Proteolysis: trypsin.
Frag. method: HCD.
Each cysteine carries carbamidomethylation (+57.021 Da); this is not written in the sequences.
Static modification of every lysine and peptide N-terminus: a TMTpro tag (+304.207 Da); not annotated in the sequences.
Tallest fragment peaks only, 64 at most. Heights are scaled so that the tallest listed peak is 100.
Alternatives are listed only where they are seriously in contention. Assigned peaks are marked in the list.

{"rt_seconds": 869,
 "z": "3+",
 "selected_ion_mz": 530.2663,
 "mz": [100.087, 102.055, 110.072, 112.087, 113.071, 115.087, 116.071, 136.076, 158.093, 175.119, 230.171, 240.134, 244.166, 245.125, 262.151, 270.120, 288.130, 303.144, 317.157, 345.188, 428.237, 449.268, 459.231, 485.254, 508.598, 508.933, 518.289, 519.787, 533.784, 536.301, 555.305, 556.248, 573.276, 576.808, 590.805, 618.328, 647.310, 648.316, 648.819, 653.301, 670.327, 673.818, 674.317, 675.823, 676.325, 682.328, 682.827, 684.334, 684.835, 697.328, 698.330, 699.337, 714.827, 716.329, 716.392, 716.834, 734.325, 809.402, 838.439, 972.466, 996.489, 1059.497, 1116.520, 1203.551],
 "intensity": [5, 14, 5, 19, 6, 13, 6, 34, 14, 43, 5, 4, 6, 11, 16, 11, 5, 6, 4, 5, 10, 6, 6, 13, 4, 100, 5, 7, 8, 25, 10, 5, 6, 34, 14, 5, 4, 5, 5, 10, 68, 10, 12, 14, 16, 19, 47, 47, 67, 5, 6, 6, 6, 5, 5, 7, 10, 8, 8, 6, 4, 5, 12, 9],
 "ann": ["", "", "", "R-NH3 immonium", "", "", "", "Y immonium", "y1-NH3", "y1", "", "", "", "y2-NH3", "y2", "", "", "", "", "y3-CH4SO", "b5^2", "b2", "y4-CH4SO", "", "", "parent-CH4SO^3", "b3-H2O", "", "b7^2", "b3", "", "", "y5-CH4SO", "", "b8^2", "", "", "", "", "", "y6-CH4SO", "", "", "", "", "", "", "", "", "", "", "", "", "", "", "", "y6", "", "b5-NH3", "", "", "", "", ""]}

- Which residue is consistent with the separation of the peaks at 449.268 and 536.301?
  They sit 87.033 apart, and that matches serine (S) (residue mass 87.032).

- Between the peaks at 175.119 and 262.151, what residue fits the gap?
  With a residue mass of 87.032, serine (S) matches the gap of 87.032.

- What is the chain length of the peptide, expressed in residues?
  Number of residues: 11.

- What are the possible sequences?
  #1 SGSYRPNNM[Oxidation]SR [99%]

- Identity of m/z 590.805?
  For m/z 590.805, the assignment is b8^2: the first 8 residues (SGSYRPNN), charge 2+.

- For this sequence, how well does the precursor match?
  Using the theoretical m/z of 530.2656, one obtains an error of +1.4 ppm.